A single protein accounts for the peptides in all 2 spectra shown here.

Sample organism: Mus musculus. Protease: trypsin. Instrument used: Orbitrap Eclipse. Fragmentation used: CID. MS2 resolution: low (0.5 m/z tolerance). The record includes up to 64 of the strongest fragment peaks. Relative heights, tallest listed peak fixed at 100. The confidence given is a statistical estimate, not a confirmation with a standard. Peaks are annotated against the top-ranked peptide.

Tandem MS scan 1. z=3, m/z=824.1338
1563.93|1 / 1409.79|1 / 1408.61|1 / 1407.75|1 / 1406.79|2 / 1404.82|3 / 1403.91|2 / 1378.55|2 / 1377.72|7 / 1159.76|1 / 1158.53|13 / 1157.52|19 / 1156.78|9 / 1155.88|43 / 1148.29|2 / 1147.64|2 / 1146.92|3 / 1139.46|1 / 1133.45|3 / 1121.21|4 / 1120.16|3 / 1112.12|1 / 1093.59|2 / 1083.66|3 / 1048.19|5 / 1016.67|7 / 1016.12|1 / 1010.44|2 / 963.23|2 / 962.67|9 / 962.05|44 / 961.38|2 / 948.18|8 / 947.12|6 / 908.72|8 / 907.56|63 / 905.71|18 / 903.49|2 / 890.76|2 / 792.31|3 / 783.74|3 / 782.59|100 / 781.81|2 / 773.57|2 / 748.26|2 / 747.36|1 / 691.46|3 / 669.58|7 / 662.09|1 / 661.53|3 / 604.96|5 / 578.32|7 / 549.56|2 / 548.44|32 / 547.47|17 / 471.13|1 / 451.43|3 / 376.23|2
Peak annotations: 451.43: y1+, 547.47: y4++, 548.44: y2+, 549.56: y2+ M+1, 578.32: b3+, 604.96: y5++, 661.53: y3+, 669.58: y6++, 691.46: b4+, 782.59: y8++, 890.76: y10++, 905.71: b11++, 907.56: b6+, 908.72: b6+ M+1, 947.12: y11++, 962.05: b12++, 1048.19: y13++, 1377.72: b10+, 1378.55: b10+ M+1
Best match: (+304.21)-ASDITDPEEDK(+304.21)IPK(+304.21) (0.99)

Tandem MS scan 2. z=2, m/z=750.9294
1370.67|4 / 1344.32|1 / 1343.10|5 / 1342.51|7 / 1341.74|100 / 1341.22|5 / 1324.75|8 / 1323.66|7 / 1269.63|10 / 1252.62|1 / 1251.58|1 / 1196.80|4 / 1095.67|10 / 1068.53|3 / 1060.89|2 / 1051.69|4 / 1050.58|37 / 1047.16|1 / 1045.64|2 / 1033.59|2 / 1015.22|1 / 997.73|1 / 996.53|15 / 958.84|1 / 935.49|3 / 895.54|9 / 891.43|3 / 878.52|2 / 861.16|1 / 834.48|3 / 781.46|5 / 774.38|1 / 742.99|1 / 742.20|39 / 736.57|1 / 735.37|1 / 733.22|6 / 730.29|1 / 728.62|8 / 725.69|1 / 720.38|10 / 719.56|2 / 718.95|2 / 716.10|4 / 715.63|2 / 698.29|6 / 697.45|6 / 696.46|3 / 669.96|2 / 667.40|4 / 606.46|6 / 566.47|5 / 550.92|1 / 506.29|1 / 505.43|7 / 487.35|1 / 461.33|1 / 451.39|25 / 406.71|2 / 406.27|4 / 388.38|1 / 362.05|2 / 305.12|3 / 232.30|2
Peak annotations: 406.27: b1+, 451.39: y1+, 505.43: b2+, 506.29: b2+ M+1, 566.47: y2+, 606.46: b3+, 667.40: y3+, 720.38: b4+, 742.20: precursor-H2O++, 781.46: y4+, 834.48: b5+, 895.54: y5+, 935.49: b6+, 996.53: y6+, 997.73: y6+ M+1, 1050.58: b7+, 1051.69: b7+ M+1, 1095.67: y7+
Best match: (+304.21)-TVTNNTDK(+304.21) (0.99)

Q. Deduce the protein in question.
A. S-arrestin (Sag, P20443).

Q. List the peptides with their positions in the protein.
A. ASDITDPEEDKIPK (154-167), TVTNNTDK (226-233).

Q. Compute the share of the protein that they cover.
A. 5% of the sequence (22 out of 403 residues).